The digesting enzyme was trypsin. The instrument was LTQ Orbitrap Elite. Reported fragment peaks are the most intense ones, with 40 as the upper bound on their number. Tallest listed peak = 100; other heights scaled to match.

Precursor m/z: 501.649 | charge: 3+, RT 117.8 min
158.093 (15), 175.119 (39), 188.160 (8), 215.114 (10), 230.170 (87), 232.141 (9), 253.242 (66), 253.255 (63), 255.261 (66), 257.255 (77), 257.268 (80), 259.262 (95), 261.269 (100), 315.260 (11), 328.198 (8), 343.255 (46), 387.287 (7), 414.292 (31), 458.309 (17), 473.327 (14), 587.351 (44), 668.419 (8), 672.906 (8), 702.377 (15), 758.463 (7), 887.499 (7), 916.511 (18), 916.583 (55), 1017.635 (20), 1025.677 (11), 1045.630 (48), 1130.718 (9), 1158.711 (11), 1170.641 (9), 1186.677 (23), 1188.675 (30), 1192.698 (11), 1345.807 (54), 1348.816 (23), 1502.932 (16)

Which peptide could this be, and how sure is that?
(+229.16)-K(+229.16)TLDELLGR [near certain, 99%]

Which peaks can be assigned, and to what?
158.093: y(1)-NH3, 175.119: y(1), 215.114: y(2)-NH3, 230.170: whole tag, 232.141: y(2), 328.198: y(3)-NH3, 458.309: y(4), 587.351: y(5), 702.377: y(6), 916.511: y(8), 916.583: b(4), 1017.635: a(5), 1045.630: b(5), 1130.718: a(6), 1158.711: b(6), 1502.932: precursor

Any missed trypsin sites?
Cleavage was missed after K1, for a total of 1.